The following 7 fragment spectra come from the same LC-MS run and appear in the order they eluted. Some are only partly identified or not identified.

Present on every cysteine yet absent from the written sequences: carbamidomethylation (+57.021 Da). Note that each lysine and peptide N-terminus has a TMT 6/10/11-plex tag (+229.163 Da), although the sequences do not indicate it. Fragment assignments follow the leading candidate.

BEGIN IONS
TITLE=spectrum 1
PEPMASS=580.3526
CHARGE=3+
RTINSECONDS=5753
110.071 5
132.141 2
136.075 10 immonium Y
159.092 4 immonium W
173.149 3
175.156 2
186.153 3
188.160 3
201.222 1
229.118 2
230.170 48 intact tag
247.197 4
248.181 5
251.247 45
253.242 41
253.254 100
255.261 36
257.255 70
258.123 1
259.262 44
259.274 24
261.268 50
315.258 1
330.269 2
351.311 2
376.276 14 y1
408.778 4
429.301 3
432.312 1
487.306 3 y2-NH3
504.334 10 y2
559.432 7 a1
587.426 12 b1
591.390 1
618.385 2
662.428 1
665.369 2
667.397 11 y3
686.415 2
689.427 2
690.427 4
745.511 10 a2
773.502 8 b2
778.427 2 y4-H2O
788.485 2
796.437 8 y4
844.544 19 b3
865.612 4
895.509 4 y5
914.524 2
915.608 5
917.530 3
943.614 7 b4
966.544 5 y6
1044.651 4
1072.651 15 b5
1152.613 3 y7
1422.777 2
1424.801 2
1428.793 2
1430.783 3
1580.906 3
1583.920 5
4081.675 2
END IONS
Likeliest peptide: KWAVEYQK
Confidence: secure
Molecular formula: C74[13C]12H134N15[15N]3O19
Cleavages seen: 7 of 7
Residues whose order the peaks leave open: none

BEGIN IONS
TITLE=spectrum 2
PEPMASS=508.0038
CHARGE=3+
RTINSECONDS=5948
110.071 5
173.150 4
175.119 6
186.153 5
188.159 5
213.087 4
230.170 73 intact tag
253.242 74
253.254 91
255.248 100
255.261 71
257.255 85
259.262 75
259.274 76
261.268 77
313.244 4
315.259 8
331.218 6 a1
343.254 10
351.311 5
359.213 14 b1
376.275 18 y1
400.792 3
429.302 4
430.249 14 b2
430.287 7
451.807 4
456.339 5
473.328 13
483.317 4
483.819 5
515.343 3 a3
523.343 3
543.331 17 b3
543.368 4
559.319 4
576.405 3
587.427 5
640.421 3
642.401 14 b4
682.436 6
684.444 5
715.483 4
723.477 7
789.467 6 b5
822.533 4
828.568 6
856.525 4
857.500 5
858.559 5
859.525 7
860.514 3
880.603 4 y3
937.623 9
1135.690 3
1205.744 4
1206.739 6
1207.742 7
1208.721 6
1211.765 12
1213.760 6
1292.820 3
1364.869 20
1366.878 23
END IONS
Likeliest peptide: EALVFKK
Confidence: probable
Molecular formula: C64[13C]12H127N12[15N]3O16
Cleavages seen: 6 of 6
Residues whose order the peaks leave open: none

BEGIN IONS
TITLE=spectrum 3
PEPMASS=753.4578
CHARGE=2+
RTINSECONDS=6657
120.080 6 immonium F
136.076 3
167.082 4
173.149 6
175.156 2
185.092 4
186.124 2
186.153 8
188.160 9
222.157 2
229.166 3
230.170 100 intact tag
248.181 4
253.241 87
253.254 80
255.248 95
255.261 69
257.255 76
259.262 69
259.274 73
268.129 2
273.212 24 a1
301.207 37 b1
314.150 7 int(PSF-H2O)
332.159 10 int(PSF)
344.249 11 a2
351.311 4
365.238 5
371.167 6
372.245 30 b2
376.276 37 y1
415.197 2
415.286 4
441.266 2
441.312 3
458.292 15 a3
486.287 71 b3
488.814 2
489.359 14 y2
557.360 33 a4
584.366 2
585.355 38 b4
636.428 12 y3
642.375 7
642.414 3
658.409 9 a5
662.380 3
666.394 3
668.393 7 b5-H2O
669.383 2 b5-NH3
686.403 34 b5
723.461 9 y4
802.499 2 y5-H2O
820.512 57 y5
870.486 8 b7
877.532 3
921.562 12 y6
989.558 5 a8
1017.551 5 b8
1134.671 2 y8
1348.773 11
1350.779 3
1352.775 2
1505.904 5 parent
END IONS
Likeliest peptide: AANVTPSFIK
Confidence: secure
Molecular formula: C64[13C]8H118N14[15N]2O18
Cleavages seen: 9 of 9
Residues whose order the peaks leave open: none

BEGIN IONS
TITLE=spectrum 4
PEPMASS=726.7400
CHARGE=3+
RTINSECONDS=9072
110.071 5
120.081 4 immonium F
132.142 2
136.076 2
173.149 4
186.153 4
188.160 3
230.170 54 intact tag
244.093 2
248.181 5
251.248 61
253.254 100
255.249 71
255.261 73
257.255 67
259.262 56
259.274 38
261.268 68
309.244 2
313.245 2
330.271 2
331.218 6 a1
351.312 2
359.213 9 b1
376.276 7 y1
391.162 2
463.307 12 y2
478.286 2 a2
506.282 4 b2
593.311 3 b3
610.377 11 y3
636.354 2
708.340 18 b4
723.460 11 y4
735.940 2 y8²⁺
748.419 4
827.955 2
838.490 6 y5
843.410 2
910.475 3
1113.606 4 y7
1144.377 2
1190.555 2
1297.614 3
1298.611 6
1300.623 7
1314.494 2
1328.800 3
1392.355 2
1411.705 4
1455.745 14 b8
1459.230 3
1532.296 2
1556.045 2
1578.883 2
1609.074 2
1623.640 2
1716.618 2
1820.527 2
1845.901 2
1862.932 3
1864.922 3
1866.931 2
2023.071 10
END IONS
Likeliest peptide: EFSDKFQDLFSK
Confidence: probable
Molecular formula: C93[13C]12H159N18[15N]3O28
Cleavages seen: 10 of 11
Residues whose order the peaks leave open: F6-Q7

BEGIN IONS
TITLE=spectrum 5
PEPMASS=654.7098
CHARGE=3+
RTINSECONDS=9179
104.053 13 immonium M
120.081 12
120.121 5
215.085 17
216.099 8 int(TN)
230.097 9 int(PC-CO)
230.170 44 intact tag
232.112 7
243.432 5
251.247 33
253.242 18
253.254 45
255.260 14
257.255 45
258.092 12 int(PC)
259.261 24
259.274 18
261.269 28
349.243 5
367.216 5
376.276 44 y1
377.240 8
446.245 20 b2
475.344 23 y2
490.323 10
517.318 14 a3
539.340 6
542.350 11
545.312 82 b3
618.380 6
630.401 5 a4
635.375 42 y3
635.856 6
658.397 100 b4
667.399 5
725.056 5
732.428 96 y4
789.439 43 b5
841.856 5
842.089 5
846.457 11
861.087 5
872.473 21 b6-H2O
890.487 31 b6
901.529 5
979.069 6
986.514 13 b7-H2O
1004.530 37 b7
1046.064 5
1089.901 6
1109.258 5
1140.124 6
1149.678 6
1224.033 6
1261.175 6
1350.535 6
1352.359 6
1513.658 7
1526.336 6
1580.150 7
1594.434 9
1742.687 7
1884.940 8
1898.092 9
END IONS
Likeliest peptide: ESVIMTNILPCVK
Confidence: secure
Molecular formula: C81[13C]8H154N18[15N]2O24S2
Cleavages seen: 10 of 12
Residues whose order the peaks leave open: E1-S2

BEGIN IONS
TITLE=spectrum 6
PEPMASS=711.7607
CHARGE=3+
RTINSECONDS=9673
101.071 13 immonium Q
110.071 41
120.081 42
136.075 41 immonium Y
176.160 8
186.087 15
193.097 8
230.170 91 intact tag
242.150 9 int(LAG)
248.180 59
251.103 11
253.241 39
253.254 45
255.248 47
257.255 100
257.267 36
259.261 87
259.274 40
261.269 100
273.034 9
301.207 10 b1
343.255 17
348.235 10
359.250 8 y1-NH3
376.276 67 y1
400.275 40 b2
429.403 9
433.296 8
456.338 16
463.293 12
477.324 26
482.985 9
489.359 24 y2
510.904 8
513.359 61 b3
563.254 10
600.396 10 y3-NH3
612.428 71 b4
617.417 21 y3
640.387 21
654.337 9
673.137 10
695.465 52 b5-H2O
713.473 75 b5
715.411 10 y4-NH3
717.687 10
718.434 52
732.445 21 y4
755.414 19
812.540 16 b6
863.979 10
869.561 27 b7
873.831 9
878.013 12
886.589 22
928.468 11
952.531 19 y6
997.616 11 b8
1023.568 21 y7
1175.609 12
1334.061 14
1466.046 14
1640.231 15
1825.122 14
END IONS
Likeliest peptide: AVLVTVGQLAGYDQIK
Confidence: secure
Molecular formula: C92[13C]8H167N21[15N]2O27
Cleavages seen: 14 of 15
Residues whose order the peaks leave open: G11-Y12

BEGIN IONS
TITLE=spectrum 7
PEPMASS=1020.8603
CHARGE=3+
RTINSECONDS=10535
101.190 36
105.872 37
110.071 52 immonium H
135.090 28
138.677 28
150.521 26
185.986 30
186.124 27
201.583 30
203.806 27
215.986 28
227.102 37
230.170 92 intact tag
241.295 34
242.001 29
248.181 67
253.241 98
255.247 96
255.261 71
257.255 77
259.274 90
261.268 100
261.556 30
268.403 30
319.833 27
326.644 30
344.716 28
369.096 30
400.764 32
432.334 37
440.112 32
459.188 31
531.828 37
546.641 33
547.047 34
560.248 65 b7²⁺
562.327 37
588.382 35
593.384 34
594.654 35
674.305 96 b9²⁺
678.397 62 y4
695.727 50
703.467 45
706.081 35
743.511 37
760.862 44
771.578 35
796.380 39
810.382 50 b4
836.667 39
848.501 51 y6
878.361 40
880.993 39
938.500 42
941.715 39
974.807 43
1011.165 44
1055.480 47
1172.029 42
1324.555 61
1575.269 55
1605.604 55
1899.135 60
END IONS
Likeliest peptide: LFCCHGDLDQLVLPEWGLNTSK
Confidence: uncertain

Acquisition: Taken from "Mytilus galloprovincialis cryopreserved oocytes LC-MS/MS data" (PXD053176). The sample under study is from Mytilus galloprovincialis. Experimental condition: material: oocytes; multiplexed conditions: seawater control, DMSO 1.5 M, ethylene glycol 1.5 M, each cryoprotectant with flash freezing or monitored slow freezing; fraction: 7. The protein sample was treated with trypsin for digestion. Mass spectrometer used: LTQ Orbitrap Elite.